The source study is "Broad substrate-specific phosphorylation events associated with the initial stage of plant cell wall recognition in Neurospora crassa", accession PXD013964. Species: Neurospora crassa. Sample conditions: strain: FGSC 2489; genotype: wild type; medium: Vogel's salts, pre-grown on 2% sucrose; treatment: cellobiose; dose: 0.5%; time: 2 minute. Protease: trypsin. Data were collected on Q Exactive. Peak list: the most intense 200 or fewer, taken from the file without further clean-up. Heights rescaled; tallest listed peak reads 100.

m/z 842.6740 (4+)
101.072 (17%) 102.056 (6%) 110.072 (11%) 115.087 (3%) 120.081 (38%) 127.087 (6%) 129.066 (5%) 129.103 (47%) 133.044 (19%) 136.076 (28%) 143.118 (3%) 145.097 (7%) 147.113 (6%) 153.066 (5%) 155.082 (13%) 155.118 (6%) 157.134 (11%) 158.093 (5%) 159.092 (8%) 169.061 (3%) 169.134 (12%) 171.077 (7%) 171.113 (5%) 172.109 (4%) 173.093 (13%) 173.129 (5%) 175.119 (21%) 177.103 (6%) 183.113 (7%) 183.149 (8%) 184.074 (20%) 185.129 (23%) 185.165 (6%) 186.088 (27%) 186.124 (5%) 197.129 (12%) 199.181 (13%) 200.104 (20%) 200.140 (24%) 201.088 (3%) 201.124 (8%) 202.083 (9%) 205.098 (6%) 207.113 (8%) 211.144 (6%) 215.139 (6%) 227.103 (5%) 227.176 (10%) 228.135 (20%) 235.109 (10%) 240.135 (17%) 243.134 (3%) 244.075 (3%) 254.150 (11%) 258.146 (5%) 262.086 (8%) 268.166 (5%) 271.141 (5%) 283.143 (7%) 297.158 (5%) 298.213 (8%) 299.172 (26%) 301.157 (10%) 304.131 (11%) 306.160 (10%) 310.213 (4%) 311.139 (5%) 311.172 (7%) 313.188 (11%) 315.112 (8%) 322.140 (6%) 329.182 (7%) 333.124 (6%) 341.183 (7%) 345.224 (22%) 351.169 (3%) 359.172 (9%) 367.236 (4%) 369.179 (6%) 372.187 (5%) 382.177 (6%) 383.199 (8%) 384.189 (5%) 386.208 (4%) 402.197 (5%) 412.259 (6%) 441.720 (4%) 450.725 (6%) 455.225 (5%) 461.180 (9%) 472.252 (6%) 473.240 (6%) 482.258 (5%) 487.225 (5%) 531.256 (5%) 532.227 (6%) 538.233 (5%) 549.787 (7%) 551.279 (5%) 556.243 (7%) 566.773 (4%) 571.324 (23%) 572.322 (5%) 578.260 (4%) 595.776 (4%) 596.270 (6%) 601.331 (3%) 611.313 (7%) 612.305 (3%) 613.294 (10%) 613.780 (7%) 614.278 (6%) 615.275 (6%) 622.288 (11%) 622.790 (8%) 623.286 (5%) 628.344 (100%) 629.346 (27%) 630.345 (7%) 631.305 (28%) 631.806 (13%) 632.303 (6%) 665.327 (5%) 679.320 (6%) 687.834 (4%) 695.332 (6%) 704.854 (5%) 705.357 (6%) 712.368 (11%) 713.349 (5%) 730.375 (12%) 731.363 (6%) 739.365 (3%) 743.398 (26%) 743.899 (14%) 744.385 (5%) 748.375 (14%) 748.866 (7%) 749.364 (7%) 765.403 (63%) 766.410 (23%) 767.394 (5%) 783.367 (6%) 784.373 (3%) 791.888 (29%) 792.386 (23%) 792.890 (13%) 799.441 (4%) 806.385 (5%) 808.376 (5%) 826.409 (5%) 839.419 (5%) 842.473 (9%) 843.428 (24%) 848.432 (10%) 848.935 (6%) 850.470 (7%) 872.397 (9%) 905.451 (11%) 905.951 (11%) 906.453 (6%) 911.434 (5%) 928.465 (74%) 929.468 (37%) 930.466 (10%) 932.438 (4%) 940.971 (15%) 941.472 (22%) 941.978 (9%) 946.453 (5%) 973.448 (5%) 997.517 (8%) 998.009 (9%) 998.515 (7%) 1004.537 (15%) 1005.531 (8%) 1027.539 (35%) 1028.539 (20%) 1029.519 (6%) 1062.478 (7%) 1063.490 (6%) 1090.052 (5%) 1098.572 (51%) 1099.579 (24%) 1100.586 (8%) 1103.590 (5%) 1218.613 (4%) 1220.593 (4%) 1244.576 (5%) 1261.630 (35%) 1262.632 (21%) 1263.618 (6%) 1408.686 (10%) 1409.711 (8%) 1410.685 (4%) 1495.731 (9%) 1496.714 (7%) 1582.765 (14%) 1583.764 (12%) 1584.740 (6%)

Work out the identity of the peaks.
* 101.072 = imm Q
* 102.056 = a1
* 110.072 = imm H
* 120.081 = imm F
* 127.087 = internal GP-CO
* 133.044 = imm C(cam)
* 136.076 = imm Y
* 143.118 = internal AV-CO
* 145.097 = internal AT-CO
* 155.082 = internal GP
* 157.134 = internal AL-CO
* 158.093 = y1-NH3
* 171.113 = internal AV
* 172.109 = internal AQ-CO
* 173.093 = internal AT
* 173.129 = internal IS-CO
* 175.119 = y1
* 183.113 = internal IS-H2O
* 184.074 = internal SN-H2O
* 185.129 = internal AL
* 186.088 = internal AN
* 199.181 = internal LL-CO
* 200.104 = internal AQ
* 200.140 = internal KA
* 201.124 = internal IS
* 202.083 = internal SN
* 207.113 = internal SF-CO
* 227.103 = internal PE
* 227.176 = internal LL
* 228.135 = internal NI
* 235.109 = internal SF
* 240.135 = b2-H2O
* 244.075 = internal C(+57.02)T-H2O
* 258.146 = b2
* 262.086 = internal C(+57.02)T
* 271.141 = internal AQA
* 283.143 = internal FY-CO
* 298.213 = internal ALL
* 299.172 = internal LAN
* 304.131 = internal SSF-H2O
* 306.160 = y6-NH3++
* 311.139 = internal FY
* 311.172 = b3-H2O
* 313.188 = internal QAL
* 315.112 = internal C(+57.02)TA-H2O
* 322.140 = internal SSF
* 329.182 = b3
* 333.124 = internal C(+57.02)TA
* 345.224 = y3
* 372.187 = internal TAQA
* 382.177 = internal FYA
* 383.199 = y7++
* 402.197 = internal TSNV
* 412.259 = internal LLAN
* 461.180 = internal SNVC(+57.02)
* 487.225 = b9-H2O++
* 549.787 = y10++
* 571.324 = y5
* 572.322 = y5 iso1
* 595.776 = b11++
* 611.313 = y6-NH3
* 613.294 = b6-H2O
* 622.288 = b12-H2O++
* 622.790 = b12-H2O++ iso1
* 623.286 = b12-H2O++ iso2
* 628.344 = y6
* 629.346 = y6 iso1
* 630.345 = y6 iso2
* 631.305 = b6
* 632.303 = b6 iso1
* 679.320 = b13-NH3++
* 687.834 = b13++
* 704.854 = y12++
* 705.357 = y12++ iso1
* 712.368 = b7-H2O
* 713.349 = b7-NH3
* 730.375 = b7
* 739.365 = y13-H2O++
* 744.385 = b14++
* 748.375 = y13++
* 765.403 = y7
* 766.410 = y7 iso1
* 783.367 = y14-NH3++
* 791.888 = y14++
* 792.386 = y14++ iso1
* 792.890 = y14++ iso2
* 839.419 = y15-H2O++
* 848.432 = y15++
* 848.935 = y15++ iso1
* 872.397 = b8-H2O
* 905.451 = y16++
* 905.951 = y16++ iso1
* 906.453 = y16++ iso2
* 911.434 = y8-NH3
* 928.465 = y8
* 929.468 = y8 iso1
* 930.466 = y8 iso2
* 940.971 = y17++
* 941.472 = y17++ iso1
* 941.978 = y17++ iso2
* 973.448 = b9-H2O
* 997.517 = y18++
* 1027.539 = y9
* 1028.539 = y9 iso1
* 1062.478 = b10
* 1063.490 = b10 iso1
* 1098.572 = y10
* 1099.579 = y10 iso1
* 1100.586 = y10 iso2
* 1220.593 = b23++
* 1244.576 = b12-NH3
* 1261.630 = y11
* 1262.632 = y11 iso1
* 1408.686 = y12
* 1495.731 = y13
* 1582.765 = y14
* 1583.764 = y14 iso1

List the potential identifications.
1. EKATSNVC(+57.02)TAQALLANISSFYAVYHGPEGLR [confident]

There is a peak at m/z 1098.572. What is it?
Assignment for m/z 1098.572: y10, i.e. the last 10 residues (AVYHGPEGLR), charge 1+.